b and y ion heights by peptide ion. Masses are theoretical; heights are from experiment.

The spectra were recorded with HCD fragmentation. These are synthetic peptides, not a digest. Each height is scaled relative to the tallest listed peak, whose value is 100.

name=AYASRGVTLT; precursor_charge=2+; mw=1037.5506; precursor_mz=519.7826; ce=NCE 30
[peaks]
120.0655 [100%] "y(1)"
233.1496 [25%] "y(2)"
235.1077 [31%] "b(2)"
306.1448 [5%] "b(3)"
334.1973 [3%] "y(3)"
403.7114 [6%] "b(8)^2+"
460.2534 [3%] "b(9)^2+"
549.2780 [4%] "b(5)"
606.2994 [5%] "b(6)"
705.3679 [22%] "b(7)"
733.4203 [18%] "y(7)"
804.4574 [70%] "y(8)"
806.4155 [52%] "b(8)"
919.4996 [34%] "b(9)"
//

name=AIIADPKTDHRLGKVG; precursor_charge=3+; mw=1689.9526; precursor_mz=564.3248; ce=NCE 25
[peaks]
185.1284 [45%] "b(2)"
298.2125 [15%] "b(3)"
383.7378 [10%] "y(7)^2+"
484.2766 [5%] "b(5)"
531.7825 [5%] "b(10)^2+"
555.8226 [5%] "y(10)^2+"
604.3489 [100%] "y(11)^2+"
629.4093 [5%] "y(6)"
661.8624 [20%] "y(12)^2+"
697.3810 [50%] "y(13)^2+"
753.9230 [75%] "y(14)^2+"
766.4683 [5%] "y(7)"
925.4989 [5%] "b(9)"
//

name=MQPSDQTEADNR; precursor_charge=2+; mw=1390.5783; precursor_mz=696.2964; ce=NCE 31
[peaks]
260.1064 [30%] "b(2)"
289.1619 [25%] "y(2)"
404.1888 [4%] "y(3)"
475.2259 [6%] "y(4)"
566.7469 [53%] "y(10)^2+"
604.2686 [5%] "y(5)"
705.3162 [10%] "y(6)"
833.3748 [11%] "y(7)"
948.4017 [15%] "y(8)"
1035.4337 [15%] "y(9)"
1132.4866 [100%] "y(10)"
//

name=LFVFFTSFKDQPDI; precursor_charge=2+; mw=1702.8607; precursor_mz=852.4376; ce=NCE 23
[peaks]
261.1598 [60%] "b(2)"
344.1816 [100%] "y(3)"
360.2282 [46%] "b(3)"
472.2402 [3%] "y(4)"
507.2966 [19%] "b(4)"
599.2930 [3%] "y(10)^2+"
654.3650 [16%] "b(5)"
672.8271 [5%] "y(11)^2+"
680.8505 [7%] "b(11)^2+"
715.3621 [14%] "y(6)"
722.3614 [8%] "y(12)^2+"
729.3768 [4%] "b(12)^2+"
755.4127 [8%] "b(6)"
786.8903 [13%] "b(13)^2+"
842.4447 [5%] "b(7)"
862.4305 [17%] "y(7)"
949.4625 [32%] "y(8)"
989.5131 [4%] "b(8)"
1050.5103 [49%] "y(9)"
1197.5786 [40%] "y(10)"
1232.6350 [3%] "b(10)"
1344.6471 [35%] "y(11)"
1360.6936 [61%] "b(11)"
1443.7155 [9%] "y(12)"
//

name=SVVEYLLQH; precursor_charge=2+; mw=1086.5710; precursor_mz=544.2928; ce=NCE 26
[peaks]
156.0768 [12%] "y(1)"
187.1077 [77%] "b(2)"
284.1353 [11%] "y(2)"
286.1761 [25%] "b(3)"
337.1870 [2%] "y(5)^2+"
397.2194 [24%] "y(3)"
415.2187 [11%] "b(4)"
451.2425 [34%] "y(7)^2+"
500.7767 [2%] "y(8)^2+"
510.3035 [22%] "y(4)"
578.2820 [4%] "b(5)"
673.3668 [74%] "y(5)"
691.3661 [3%] "b(6)"
802.4094 [69%] "y(6)"
804.4502 [1%] "b(7)"
901.4778 [100%] "y(7)"
//

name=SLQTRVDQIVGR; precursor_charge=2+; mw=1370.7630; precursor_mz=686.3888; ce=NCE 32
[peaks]
175.1190 [31%] "y(1)"
201.1234 [14%] "b(2)"
232.1404 [17%] "y(2)"
329.1819 [8%] "b(3)"
331.2088 [13%] "y(3)"
430.2296 [2%] "b(4)"
444.2929 [7%] "y(4)"
464.7460 [8%] "b(8)^2+"
471.7776 [3%] "y(8)^2+"
521.2880 [3%] "b(9)^2+"
522.3015 [6%] "y(9)^2+"
572.3515 [100%] "y(5)"
586.3307 [15%] "b(5)"
685.3992 [5%] "b(6)"
687.3784 [24%] "y(6)"
786.4468 [25%] "y(7)"
800.4261 [97%] "b(7)"
928.4847 [28%] "b(8)"
1041.5687 [27%] "b(9)"
1140.6372 [13%] "b(10)"
1197.6586 [18%] "b(11)"
//

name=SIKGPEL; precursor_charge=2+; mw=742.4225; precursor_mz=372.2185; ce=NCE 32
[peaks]
132.1019 [78%] "y(1)"
201.1234 [14%] "b(2)"
242.1499 [2%] "b(5)^2+"
261.1445 [3%] "y(2)"
329.2183 [2%] "b(3)"
358.1973 [28%] "y(3)"
386.2398 [38%] "b(4)"
415.2187 [18%] "y(4)"
483.2926 [5%] "b(5)"
543.3137 [100%] "y(5)"
612.3351 [9%] "b(6)"
656.3978 [4%] "y(6)"
//

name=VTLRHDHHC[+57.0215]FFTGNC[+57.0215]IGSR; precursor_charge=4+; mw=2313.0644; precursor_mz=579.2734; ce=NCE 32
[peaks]
175.1190 [16%] "y(1)"
201.1234 [5%] "b(2)"
262.1510 [4%] "y(2)"
296.6472 [4%] "y(5)^2+"
319.1725 [100%] "y(3)"
432.2565 [40%] "y(4)"
498.7597 [9%] "b(8)^2+"
506.2375 [4%] "y(9)^2+"
574.9354 [4%] "b(14)^3+"
578.7751 [42%] "b(9)^2+"
592.2872 [20%] "y(5)"
652.3093 [27%] "b(10)^2+"
706.3301 [7%] "y(6)"
722.3944 [18%] "b(6)"
725.8435 [17%] "b(11)^2+"
763.3516 [7%] "y(7)"
776.3673 [3%] "b(12)^2+"
804.8781 [15%] "b(13)^2+"
859.4533 [12%] "b(7)"
861.8995 [32%] "b(14)^2+"
864.3992 [4%] "y(8)"
941.9149 [6%] "b(15)^2+"
996.5122 [4%] "b(8)"
1011.4677 [3%] "y(9)"
//

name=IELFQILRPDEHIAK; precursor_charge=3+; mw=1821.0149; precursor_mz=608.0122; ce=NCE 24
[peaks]
218.1499 [2%] "y(2)"
243.1339 [38%] "b(2)"
356.2180 [6%] "b(3)"
483.2618 [3%] "y(8)^2+"
507.3108 [2%] "b(8)^2+"
539.8038 [3%] "y(9)^2+"
596.3458 [5%] "y(10)^2+"
597.3355 [2%] "y(5)"
660.3751 [12%] "y(11)^2+"
733.9094 [29%] "y(12)^2+"
746.4014 [1%] "b(12)^2+"
790.4514 [100%] "y(13)^2+"
809.4152 [4%] "y(7)"
854.9727 [31%] "y(14)^2+"
//

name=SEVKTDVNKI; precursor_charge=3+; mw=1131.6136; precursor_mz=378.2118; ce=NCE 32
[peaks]
132.1019 [22%] "y(1)"
217.0819 [100%] "b(2)"
260.1969 [62%] "y(2)"
316.1503 [31%] "b(3)"
374.2398 [50%] "y(3)"
409.2425 [33%] "y(7)^2+"
444.2453 [44%] "b(4)"
458.7767 [11%] "y(8)^2+"
473.3082 [24%] "y(4)"
545.2930 [7%] "b(5)"
588.3351 [23%] "y(5)"
660.3199 [16%] "b(6)"
689.3828 [77%] "y(6)"
817.4778 [24%] "y(7)"
//

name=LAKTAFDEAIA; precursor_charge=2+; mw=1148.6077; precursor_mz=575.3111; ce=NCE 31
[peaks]
185.1284 [12%] "b(2)"
203.1390 [29%] "y(2)"
274.1761 [1%] "y(3)"
313.2234 [3%] "b(3)"
374.2054 [6%] "b(7)^2+"
414.2711 [2%] "b(4)"
438.7267 [30%] "b(8)^2+"
474.2453 [21%] "b(9)^2+"
485.3082 [5%] "b(5)"
632.3766 [6%] "b(6)"
747.4036 [10%] "b(7)"
876.4462 [26%] "b(8)"
947.4833 [100%] "b(9)"
965.4938 [3%] "y(9)"
1060.5674 [1%] "b(10)"
//

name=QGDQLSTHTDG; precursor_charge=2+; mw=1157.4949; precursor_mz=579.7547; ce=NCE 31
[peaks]
186.0873 [13%] "b(2)"
191.0663 [6%] "y(2)"
292.1139 [11%] "y(3)"
301.1143 [56%] "b(3)"
429.1729 [37%] "y(4)"
429.7012 [3%] "y(8)^2+"
434.2014 [5%] "b(8)^2+"
530.2205 [21%] "y(5)"
617.2526 [100%] "y(6)"
730.3366 [37%] "y(7)"
858.3952 [5%] "y(8)"
973.4221 [11%] "y(9)"
1030.4436 [15%] "y(10)"
//